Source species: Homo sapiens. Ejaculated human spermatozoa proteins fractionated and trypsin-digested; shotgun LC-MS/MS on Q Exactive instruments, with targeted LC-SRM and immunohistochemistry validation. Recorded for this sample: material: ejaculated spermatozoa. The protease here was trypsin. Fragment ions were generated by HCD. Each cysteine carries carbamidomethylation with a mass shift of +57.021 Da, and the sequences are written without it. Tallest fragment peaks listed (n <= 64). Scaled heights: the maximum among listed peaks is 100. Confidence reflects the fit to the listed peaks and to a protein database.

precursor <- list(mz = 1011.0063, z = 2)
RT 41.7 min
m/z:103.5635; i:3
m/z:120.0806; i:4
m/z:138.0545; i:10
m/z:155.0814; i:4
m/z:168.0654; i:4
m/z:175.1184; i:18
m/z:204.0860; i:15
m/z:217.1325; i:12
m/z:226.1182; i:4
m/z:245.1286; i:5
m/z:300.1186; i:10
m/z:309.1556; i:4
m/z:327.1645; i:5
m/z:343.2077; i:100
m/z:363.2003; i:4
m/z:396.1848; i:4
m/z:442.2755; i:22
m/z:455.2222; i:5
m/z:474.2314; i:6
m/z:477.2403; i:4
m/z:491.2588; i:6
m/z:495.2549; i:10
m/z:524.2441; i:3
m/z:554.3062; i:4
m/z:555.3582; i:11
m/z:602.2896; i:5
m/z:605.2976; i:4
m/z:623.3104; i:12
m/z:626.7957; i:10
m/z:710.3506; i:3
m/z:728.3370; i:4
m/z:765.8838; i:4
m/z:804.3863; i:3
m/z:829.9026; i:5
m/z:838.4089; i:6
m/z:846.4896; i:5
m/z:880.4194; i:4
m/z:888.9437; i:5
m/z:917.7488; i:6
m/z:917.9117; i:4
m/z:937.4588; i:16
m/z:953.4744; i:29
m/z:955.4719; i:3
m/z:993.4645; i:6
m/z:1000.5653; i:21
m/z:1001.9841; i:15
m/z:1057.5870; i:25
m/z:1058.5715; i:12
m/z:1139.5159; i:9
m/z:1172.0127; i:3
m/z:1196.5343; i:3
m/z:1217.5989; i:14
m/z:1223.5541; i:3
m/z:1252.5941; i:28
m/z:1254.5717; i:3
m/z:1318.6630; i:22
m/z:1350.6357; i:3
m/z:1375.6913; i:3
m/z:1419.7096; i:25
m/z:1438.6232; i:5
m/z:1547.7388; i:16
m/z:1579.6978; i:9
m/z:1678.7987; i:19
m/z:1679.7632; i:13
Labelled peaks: 120.0806 (immonium F); 155.0814 (int. GP); 175.1184 (y1); 217.1325 (a2); 245.1286 (b2); 309.1556 (int. GPGP); 327.1645 (int. PTQ); 343.2077 (y3); 442.2755 (y4); 455.2222 (int. PTQQ); 474.2314 (b4); 555.3582 (y5); 602.2896 (b5); 710.3506 (y14²⁺); 804.3863 (b7); 829.9026 (y16-NH3²⁺); 838.4089 (y16²⁺); 846.4896 (y8); 880.4194 (y17-NH3²⁺); 888.9437 (y17²⁺); 937.4588 (y18²⁺); 1000.5653 (y10); 1057.5870 (y11); 1318.6630 (y13); 1419.7096 (y14); 1678.7987 (b16)
Sequence: FPTQQTTCGPGPGHLVPAR [99%]
Mods: only the fixed ones
Chemical formula: C88H137N27O26S
Monoisotopic mass: 2019.9949 Da
Intensity explained: 54%
Bonds covered: 14 of 18
Protein: Ciliary microtubule associated protein 1B (CIMAP1B, A8MYP8)
Residues: 57-75